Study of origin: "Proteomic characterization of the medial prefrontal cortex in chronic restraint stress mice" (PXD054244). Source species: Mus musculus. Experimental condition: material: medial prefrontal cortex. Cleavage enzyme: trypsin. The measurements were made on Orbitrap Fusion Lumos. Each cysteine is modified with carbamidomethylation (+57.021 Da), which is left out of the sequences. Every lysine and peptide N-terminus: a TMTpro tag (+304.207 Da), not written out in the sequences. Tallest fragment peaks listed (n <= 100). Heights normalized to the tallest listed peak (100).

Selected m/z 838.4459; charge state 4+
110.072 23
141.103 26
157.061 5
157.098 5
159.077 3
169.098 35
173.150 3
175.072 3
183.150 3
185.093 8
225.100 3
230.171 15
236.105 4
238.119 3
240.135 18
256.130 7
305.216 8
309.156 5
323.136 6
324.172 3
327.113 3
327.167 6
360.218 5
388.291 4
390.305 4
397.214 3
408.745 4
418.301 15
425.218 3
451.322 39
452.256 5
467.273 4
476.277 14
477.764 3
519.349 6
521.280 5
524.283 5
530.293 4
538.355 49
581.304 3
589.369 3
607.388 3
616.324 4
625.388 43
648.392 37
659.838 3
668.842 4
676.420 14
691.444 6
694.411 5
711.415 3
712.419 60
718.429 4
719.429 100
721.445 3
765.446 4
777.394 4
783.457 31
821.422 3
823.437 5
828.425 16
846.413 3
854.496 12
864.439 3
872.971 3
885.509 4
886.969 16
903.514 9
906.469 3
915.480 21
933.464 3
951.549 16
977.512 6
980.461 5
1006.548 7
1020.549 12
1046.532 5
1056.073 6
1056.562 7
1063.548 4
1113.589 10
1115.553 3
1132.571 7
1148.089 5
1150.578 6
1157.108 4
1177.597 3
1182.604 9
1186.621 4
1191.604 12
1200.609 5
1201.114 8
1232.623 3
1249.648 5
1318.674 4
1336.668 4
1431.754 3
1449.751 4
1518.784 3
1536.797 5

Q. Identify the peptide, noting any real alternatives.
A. LTEAPSCSVSISHVGPIADSSPAASSSK
Match probability: 99%

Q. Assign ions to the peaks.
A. 110.072 (H immonium); 141.103 (AP-28 internal); 157.061 (SS-18 internal); 157.098 (VG internal); 159.077 (AS internal); 169.098 (AP internal); 175.072 (SS internal); 185.093 (PS internal); 225.100 (SH internal); 238.119 (APS-18 internal); 240.135 (PAA internal); 256.130 (APS internal); 305.216 (cleaved tag); 327.167 (SPAA internal); 390.305 (a1); 418.301 (b1); 425.218 (SISH internal); 451.322 (y1); 467.273 (y7-18^2); 476.277 (y7^2); 519.349 (b2); 538.355 (y2); 625.388 (y3); 648.392 (b3); 694.411 (y4-18); 712.419 (y4); 719.429 (b4); 765.446 (y5-18); 783.457 (y5); 828.425 (b13-18^2); 854.496 (y6); 885.509 (b6-18); 886.969 (b14^2); 903.514 (b6); 906.469 (b15-18^2); 915.480 (b15^2); 951.549 (y7); 1020.549 (b17^2); 1056.073 (b18^2); 1063.548 (b7); 1113.589 (b19^2); 1132.571 (b8-18); 1148.089 (b20-18^2); 1150.578 (b8); 1191.604 (b21-18^2); 1200.609 (b21^2); 1201.114 (b21^2 13C); 1249.648 (b9); 1318.674 (b10-18); 1431.754 (b11-18); 1518.784 (b12-18); 1536.797 (b12)